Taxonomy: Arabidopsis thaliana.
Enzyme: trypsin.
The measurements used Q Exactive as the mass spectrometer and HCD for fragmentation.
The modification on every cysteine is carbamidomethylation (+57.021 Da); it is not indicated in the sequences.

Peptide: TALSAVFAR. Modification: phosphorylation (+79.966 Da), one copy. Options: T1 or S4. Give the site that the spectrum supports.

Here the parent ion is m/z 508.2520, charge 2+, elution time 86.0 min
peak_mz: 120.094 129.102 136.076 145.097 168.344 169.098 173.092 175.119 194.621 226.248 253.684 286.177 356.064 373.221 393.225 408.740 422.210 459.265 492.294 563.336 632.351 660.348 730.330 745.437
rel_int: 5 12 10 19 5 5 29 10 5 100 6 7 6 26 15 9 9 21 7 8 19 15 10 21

Compatible with b2 at 173.092, y7(2+) at 422.210 and y6 at 730.330: S4. Not compatible: T1. The site turns out to be S4: TALS[Phospho]AVFAR.

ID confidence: very strong
Peak identities: 173.092 b2, 373.221 y7-H3PO4(2+), 745.437 y7-H3PO4, 459.265 prec-H3PO4(2+), 145.097 a2, 632.351 y6-H3PO4, 393.225 y3, 730.330 y6, 175.119 y1, 422.210 y7(2+), 408.740 y8-H3PO4(2+), 563.336 y5, 492.294 y4, 286.177 b3